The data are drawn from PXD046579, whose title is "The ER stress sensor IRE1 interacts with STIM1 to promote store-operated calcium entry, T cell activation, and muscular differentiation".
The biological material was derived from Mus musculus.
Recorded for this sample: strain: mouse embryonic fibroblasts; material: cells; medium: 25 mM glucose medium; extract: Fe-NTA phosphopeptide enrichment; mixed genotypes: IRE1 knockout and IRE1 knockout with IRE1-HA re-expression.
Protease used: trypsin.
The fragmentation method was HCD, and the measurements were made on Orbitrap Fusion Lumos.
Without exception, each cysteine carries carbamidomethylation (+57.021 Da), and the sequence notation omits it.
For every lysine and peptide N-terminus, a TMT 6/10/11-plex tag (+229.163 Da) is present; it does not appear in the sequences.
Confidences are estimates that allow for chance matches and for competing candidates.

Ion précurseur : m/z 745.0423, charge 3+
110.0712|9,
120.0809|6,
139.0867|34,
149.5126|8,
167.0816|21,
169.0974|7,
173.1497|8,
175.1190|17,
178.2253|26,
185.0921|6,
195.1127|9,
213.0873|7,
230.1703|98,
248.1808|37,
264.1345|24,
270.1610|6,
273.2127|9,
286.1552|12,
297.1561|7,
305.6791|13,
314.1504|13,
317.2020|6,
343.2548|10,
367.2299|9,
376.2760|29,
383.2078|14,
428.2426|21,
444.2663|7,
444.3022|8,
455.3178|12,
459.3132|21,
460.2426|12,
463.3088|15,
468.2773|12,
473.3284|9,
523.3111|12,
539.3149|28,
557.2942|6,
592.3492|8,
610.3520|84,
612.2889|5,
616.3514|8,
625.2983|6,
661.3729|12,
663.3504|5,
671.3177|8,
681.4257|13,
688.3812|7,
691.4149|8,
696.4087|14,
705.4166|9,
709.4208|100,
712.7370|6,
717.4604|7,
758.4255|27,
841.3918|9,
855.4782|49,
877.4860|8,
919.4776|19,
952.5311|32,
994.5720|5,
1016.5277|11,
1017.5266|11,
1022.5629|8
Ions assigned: 110.0712 [imm H], 120.0809 [imm F], 230.1703 [cleaved tag], 270.1610 [b3(2+)], 305.6791 [b4(2+)], 367.2299 [b1], 376.2760 [y1], 428.2426 [y6-64(2+)], 459.3132 [y2-64], 460.2426 [y6(2+)], 468.2773 [b2], 523.3111 [y2], 539.3149 [b3], 557.2942 [y8(2+)], 610.3520 [b4], 661.3729 [y4-64], 681.4257 [a5], 691.4149 [b5-18], 709.4208 [b5], 758.4255 [y5-64], 855.4782 [y6-64], 919.4776 [y6], 952.5311 [y7-64], 1016.5277 [y7], 1017.5266 [y7 13C], 1022.5629 [b8-98]
Rank 1: HTAAVPFS[Phospho]PPPPSDM[Oxidation]K
Probability: 0.99
Competing matches: nothing close
Modifications: phosphorylation on S8 and oxidation on M15
Elemental formula: C92[13C]8H156N21[15N]2O30PS
Calculated monoisotopic mass: 2232.1056 Da
Precursor mass error: -0.2 ppm
Intensity explained: 61%
Bonds covered: 10 of 15
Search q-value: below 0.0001
Precursor neutral mass: 2232.105 Da
Order not shown by the fragments: P6-S8, P11-D14